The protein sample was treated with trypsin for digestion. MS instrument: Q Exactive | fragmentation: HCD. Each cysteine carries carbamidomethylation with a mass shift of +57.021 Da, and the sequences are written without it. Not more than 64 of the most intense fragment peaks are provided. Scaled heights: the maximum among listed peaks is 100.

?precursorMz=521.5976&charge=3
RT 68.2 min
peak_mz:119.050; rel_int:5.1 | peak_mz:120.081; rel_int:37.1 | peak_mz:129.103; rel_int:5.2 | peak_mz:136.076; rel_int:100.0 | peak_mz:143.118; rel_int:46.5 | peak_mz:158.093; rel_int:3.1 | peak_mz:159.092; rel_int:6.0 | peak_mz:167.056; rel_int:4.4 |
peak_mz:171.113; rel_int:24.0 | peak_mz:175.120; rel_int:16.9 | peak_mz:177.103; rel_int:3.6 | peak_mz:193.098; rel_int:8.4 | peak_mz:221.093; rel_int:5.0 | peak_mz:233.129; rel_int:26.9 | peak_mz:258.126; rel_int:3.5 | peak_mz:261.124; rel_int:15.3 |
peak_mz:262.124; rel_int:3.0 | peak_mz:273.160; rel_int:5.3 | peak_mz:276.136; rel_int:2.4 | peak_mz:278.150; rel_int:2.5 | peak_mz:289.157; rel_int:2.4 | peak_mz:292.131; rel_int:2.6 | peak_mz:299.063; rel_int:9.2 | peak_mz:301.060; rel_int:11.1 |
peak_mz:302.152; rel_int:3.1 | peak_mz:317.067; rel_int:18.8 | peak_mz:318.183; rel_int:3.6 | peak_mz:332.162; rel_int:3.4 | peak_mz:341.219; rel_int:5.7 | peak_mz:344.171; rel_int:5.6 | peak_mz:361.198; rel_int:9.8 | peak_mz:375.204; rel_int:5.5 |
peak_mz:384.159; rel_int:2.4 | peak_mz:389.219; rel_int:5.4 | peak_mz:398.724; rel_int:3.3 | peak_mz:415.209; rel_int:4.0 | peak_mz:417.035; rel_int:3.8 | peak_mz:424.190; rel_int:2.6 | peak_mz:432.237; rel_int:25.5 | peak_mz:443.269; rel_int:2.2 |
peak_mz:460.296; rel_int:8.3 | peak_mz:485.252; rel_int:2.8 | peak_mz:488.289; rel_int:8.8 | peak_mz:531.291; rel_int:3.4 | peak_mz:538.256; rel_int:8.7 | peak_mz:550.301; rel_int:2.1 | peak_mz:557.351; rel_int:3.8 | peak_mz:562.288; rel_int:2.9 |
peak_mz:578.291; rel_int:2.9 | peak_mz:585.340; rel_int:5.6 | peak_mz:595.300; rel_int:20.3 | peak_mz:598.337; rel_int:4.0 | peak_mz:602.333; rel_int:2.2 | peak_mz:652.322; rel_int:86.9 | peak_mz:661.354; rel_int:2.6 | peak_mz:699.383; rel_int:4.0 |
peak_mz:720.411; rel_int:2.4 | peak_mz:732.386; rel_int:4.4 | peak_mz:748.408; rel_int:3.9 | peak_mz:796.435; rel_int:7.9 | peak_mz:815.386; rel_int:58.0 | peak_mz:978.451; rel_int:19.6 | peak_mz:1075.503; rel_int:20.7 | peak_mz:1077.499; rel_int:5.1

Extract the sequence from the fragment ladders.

Since the precursor at m/z 521.5976 has charge 3+, its neutral mass is 1561.771 Da.

Reading the y ions from the C-terminus, with water plus a proton (19.018) as the start:
y1 175.120: +156.102 = R
y2 361.198: +186.078 = W
y3 432.237: +71.039 = A
y4 595.300: +163.063 = Y
y5 652.322: +57.022 = G
y6 815.386: +163.064 = Y
y7 978.451: +163.065 = Y
y8 1075.503: +97.052 = P
From the final y ion to the full peptide (MH+): 487.28 = an unassigned stretch

Series: b; read from: N-terminus; start: a proton (1.007):
b2 171.113: +170.106 = a gap that fits A + V, or G + L/I (order open)
b4 341.219: +170.106 = a gap that fits A + V, or G + L/I (order open)
b5 488.289: +147.070 = F
b6 585.340: +97.051 = P
b7 748.408: +163.068 = Y

That gives [170.106 Da][170.106 Da]FPYYGYAWR; these steps do not settle the rest.

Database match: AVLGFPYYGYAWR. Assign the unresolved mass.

170.106 = AV (calculated 170.106)
170.106 = LG (calculated 170.106)
The whole peptide comes to 1561.772 Da, against 1561.771 measured.

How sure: 99%
Matched peaks: 175.120 = y1 | 361.198 = y2 | 432.237 = y3 | 595.300 = y4 | 652.322 = y5 | 815.386 = y6 | 978.451 = y7 | 1075.503 = y8 | 538.256 = y8++ | 171.113 = b2 | 341.219 = b4 | 488.289 = b5 | 585.340 = b6 | 748.408 = b7 | 158.093 = y1-NH3 | 344.171 = y2-NH3 | 415.209 = y3-NH3 | 143.118 = a2 | 460.296 = a5 | 557.351 = a6 | 720.411 = a7 | 193.098 = internal YG-CO | 221.093 = internal YG | 233.129 = internal PY-CO | 258.126 = internal AW | 261.124 = internal PY | 292.131 = internal GYA | 302.152 = internal GFP | 318.183 = internal LGF | 384.159 = internal YYG | 424.190 = internal PYY | 120.081 = immonium F | 136.076 = immonium Y | 159.092 = immonium W